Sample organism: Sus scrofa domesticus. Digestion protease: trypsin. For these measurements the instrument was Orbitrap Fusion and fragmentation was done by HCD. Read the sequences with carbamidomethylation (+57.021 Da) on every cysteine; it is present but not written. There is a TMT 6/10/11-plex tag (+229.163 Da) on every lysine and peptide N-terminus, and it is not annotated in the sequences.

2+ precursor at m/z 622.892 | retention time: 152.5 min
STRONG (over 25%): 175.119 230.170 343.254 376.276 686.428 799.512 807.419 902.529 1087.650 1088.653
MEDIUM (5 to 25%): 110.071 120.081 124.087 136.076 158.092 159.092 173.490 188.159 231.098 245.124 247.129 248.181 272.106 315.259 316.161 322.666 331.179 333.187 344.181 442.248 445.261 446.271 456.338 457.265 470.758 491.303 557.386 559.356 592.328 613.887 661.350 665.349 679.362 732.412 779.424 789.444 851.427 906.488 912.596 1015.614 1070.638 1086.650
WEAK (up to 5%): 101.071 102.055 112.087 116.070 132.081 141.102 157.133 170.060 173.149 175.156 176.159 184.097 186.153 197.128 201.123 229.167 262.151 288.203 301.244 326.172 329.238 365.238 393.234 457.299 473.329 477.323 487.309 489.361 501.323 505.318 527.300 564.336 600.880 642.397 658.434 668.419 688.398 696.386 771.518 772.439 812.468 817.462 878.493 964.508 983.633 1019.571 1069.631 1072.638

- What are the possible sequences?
  - ILTEIIASR (very strong, 99%)

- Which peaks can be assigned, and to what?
  175.119 → y1
262.151 → y2
333.187 → y3
446.271 → y4
559.356 → y5
688.398 → y6
789.444 → y7
902.529 → y8
343.254 → b1
456.338 → b2
557.386 → b3
686.428 → b4
799.512 → b5
912.596 → b6
983.633 → b7
158.092 → y1-NH3
245.124 → y2-NH3
316.161 → y3-NH3
668.419 → b4-H2O
315.259 → a1
658.434 → a4
771.518 → a5
613.887 → precursor-H2O 2+
326.172 → internal LTE-H2O
344.181 → internal LTE
457.265 → internal LTEI
102.055 → imm E
112.087 → imm R-NH3
230.170 → intact tag